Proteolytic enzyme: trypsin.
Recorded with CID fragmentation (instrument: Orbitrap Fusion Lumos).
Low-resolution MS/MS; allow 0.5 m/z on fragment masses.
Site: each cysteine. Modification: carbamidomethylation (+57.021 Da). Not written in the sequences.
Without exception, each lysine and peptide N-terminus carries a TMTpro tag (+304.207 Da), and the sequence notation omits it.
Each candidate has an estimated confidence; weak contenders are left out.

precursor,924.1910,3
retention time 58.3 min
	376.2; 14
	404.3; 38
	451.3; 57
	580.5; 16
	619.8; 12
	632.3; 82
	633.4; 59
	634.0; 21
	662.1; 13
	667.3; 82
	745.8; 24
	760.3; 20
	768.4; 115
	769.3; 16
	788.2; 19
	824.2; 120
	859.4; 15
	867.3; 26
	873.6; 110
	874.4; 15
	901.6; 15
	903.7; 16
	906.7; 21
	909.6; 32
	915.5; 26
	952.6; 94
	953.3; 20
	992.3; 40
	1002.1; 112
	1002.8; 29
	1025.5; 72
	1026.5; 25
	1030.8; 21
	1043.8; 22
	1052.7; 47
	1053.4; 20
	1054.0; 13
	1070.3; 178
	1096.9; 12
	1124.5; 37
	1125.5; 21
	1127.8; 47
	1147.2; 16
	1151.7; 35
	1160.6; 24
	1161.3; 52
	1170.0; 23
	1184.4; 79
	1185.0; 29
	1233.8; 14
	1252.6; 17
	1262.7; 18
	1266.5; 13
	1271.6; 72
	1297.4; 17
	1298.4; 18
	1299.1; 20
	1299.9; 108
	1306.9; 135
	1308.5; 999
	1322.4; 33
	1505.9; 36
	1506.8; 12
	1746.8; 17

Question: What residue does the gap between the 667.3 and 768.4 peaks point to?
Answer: Difference 101.1, in line with threonine (T) (residue mass 101.0).

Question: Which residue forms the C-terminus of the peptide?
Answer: K = lysine.

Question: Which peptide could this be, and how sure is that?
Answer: VLDRPGPPEGPVQVTGVTSEK
Est. probability: 0.99

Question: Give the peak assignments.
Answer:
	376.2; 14 n/a
	404.3; 38 b1
	451.3; 57 y1
	580.5; 16 n/a
	619.8; 12 n/a
	632.3; 82 b3
	633.4; 59 n/a
	634.0; 21 n/a
	662.1; 13 n/a
	667.3; 82 y3
	745.8; 24 n/a
	760.3; 20 n/a
	768.4; 115 y4
	769.3; 16 y4 13C
	788.2; 19 n/a
	824.2; 120 b13++
	859.4; 15 n/a
	867.3; 26 n/a
	873.6; 110 b14++
	874.4; 15 n/a
	901.6; 15 n/a
	903.7; 16 n/a
	906.7; 21 n/a
	909.6; 32 n/a
	915.5; 26 n/a
	952.6; 94 b16++
	953.3; 20 n/a
	992.3; 40 y17++
	1002.1; 112 b17++
	1002.8; 29 n/a
	1025.5; 72 y7
	1026.5; 25 y7 13C
	1030.8; 21 n/a
	1043.8; 22 n/a
	1052.7; 47 b18++
	1053.4; 20 n/a
	1054.0; 13 n/a
	1070.3; 178 y18++
	1096.9; 12 n/a
	1124.5; 37 y8
	1125.5; 21 y8 13C
	1127.8; 47 n/a
	1147.2; 16 n/a
	1151.7; 35 b20-H2O++
	1160.6; 24 b20++
	1161.3; 52 n/a
	1170.0; 23 n/a
	1184.4; 79 y20++
	1185.0; 29 n/a
	1233.8; 14 n/a
	1252.6; 17 n/a
	1262.7; 18 n/a
	1266.5; 13 n/a
	1271.6; 72 n/a
	1297.4; 17 n/a
	1298.4; 18 n/a
	1299.1; 20 n/a
	1299.9; 108 n/a
	1306.9; 135 n/a
	1308.5; 999 n/a
	1322.4; 33 n/a
	1505.9; 36 y12
	1506.8; 12 y12 13C
	1746.8; 17 n/a

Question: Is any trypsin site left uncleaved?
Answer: No missed cleavages.

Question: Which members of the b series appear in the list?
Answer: b1, b3, b13, b14, b16, b17, b18 and b20.

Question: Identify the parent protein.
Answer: Titin (TTN, Q8WZ42), residues 24642 to 24662.